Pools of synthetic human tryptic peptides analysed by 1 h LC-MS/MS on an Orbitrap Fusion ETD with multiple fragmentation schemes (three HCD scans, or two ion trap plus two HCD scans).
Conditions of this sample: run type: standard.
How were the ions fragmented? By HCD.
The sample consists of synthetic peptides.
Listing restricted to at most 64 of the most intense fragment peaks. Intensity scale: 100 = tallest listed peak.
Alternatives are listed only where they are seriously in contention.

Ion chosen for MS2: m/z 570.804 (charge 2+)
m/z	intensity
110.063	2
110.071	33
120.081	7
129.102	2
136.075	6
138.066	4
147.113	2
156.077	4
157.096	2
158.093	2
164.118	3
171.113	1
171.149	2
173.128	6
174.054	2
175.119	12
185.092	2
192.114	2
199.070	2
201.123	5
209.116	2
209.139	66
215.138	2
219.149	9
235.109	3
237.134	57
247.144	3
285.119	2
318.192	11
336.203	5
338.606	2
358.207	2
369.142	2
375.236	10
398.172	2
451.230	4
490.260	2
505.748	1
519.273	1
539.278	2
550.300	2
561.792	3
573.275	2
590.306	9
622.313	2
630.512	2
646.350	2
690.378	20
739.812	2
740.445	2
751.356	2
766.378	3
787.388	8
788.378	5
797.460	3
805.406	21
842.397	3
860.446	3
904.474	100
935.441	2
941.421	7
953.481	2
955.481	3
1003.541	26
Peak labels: {"y1": 175.119, "y3": 375.236, "y4": 490.260, "y6": 690.378, "y7": 805.406, "y8": 904.474, "y9": 1003.541, "b2": 237.134, "b3": 336.203, "b4": 451.230, "b5": 550.300, "b7": 766.378, "y1-NH3": 158.093, "y3-NH3": 358.207, "y7-H2O": 787.388, "y7-NH3": 788.378, "b3-H2O": 318.192, "a2": 209.139, "int VT-CO": 173.128, "int VT": 201.123, "Imm-H": 110.071}
First choice: HVVDVTDTVR
Match confidence: secure
Modifications: none
Monoisotopic mass: 1139.5935 Da